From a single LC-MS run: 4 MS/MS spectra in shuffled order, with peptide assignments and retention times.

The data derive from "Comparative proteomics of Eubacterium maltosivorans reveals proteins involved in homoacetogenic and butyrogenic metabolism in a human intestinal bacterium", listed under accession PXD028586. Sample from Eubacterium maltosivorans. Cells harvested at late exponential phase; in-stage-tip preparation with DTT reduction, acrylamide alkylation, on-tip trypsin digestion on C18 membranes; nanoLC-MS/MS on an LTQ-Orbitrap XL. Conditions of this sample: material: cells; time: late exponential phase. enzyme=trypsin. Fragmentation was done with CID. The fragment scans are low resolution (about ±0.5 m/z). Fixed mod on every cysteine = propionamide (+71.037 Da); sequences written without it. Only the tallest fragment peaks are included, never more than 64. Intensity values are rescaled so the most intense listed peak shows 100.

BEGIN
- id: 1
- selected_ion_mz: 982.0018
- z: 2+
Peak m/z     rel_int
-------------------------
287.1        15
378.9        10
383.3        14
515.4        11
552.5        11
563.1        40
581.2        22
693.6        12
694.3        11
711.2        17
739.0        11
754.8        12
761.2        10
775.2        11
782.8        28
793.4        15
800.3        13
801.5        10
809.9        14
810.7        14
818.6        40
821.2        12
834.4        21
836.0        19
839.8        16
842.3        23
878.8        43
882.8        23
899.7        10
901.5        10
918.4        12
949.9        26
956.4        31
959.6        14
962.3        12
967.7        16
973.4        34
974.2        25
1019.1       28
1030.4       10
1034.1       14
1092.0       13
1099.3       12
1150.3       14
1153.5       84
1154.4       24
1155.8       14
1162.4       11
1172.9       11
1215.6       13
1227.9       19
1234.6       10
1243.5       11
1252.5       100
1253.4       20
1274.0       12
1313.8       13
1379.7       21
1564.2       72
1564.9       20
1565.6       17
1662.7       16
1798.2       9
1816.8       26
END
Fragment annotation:
  834.4 y7
  1153.5 y10
  1252.5 y11
  1564.2 y14
  287.1 b3
  711.2 b7
  1030.4 b10
  1243.5 b12
  1816.8 b17
  1234.6 y11-H2O
  383.3 b4-NH3
  581.2 b6-NH3
  793.4 b8-NH3
  956.4 b9-NH3
  1215.6 a12
  1154.4 y10 M+1
  1253.4 y11 M+1
Ranked matches: {"GNDLPTIVYGVNEETLTK": "very strong"}
tR = 102.9 min

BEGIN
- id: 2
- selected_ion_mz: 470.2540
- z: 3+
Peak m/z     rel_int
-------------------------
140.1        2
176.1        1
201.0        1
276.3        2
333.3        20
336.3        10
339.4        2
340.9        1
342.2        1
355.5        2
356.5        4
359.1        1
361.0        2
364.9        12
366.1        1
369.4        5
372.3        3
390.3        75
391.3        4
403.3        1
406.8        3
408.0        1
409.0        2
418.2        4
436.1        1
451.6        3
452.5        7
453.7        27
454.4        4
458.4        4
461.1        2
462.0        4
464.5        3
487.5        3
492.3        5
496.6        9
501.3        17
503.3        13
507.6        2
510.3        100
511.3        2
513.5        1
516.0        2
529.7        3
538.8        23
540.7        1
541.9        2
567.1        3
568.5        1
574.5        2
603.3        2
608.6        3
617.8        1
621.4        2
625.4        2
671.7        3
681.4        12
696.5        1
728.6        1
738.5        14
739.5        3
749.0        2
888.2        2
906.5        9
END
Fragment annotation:
  333.3 y3
  390.3 y4
  503.3 y5
  336.3 y7 2+
  364.9 y8 2+
  681.4 b6
  738.5 b7
  418.2 b8 2+
  906.5 b9
  453.7 b9 2+
  510.3 b10 2+
  538.8 b11 2+
  372.3 y4-H2O
  501.3 b10-H2O 2+
  391.3 y4 M+1
  739.5 b7 M+1
Ranked matches: {"IHDTTLGPALGGTR": "very strong"}
tR = 39.0 min

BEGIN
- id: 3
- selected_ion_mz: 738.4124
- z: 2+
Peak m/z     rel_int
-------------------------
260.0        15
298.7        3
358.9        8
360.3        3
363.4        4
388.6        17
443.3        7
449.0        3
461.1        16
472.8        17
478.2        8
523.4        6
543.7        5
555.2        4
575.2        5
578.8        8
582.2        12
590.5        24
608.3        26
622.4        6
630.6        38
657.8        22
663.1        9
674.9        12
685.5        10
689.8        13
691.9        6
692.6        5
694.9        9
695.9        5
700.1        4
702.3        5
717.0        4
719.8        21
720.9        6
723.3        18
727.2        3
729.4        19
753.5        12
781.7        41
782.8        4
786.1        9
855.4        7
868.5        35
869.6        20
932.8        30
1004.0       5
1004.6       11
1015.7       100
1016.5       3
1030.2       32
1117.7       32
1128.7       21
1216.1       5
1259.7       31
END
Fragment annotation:
  260.0 y2
  753.5 y7
  868.5 y8
  1015.7 y9
  1128.7 y10
  1259.7 y11
  630.6 y11 2+
  461.1 b4
  608.3 b5
  723.3 b6
  1004.6 b9
  1117.7 b10
  443.3 b4-H2O
  590.5 b5-H2O
  729.4 prec-H2O 2+
  869.6 y8 M+1
Ranked matches: {"TDMLFDPLALVIK": "very strong"}
tR = 128.6 min

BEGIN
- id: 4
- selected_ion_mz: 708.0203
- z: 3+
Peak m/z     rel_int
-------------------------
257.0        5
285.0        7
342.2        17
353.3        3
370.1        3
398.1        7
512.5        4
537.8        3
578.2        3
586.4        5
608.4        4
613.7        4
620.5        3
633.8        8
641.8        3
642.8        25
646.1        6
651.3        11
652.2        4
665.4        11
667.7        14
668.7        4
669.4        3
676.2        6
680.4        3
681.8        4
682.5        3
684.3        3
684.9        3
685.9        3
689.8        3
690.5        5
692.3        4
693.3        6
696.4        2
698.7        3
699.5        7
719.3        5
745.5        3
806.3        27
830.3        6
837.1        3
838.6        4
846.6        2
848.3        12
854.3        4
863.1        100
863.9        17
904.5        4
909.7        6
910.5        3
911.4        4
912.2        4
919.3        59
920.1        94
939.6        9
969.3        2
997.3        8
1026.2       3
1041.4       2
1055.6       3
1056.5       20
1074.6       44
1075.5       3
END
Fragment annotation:
  690.5 y12 2+
  806.3 y14 2+
  863.1 y15 2+
  919.3 y16 2+
  997.3 y18 2+
  665.4 y18 3+
  285.0 b4
  398.1 b5
Ranked matches: {"AGGVINCGEEIVTKPYDASK": "very strong"}
tR = 78.0 min